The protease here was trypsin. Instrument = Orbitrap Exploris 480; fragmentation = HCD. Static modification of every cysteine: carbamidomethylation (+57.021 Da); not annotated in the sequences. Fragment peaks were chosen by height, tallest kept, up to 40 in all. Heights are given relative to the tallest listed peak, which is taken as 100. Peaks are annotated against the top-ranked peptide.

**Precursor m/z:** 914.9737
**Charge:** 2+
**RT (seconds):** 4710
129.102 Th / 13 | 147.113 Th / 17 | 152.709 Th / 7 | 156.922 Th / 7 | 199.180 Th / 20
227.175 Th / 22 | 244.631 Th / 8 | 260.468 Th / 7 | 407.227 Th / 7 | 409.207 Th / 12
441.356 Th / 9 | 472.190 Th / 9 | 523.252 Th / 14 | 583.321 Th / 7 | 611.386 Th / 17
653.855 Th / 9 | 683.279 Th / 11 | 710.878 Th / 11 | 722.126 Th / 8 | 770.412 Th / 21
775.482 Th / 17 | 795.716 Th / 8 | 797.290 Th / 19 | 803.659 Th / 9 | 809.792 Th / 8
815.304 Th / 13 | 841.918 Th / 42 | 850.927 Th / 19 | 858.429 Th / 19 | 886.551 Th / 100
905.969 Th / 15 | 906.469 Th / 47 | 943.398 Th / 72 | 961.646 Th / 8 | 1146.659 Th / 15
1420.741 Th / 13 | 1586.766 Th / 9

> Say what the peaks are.
y1 +K 147.113; y3 +FD 409.207; y4 +N 523.252; y5 +C 683.279; y7 +PY 943.398; y13²⁺ 858.429; b2 +IL 227.175; b5 +VER 611.386; b7 +FK 886.551; b9 +PY 1146.659; b10²⁺ +C 653.855; b11 +N 1420.741; b11²⁺ 710.878; b13²⁺ +FD 841.918; y1-H2O 129.102; a2 199.180; parent-H2O²⁺ 905.969; parent-NH3²⁺ 906.469; PYCNFD internal 797.290

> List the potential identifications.
ILVERFKPYCNFDK
ID confidence: firm, 99%
Alternative assignments: none found

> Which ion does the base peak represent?
The peak at m/z 886.551 is assigned to b7, which represents the first 7 residues (ILVERFK), charge 1+.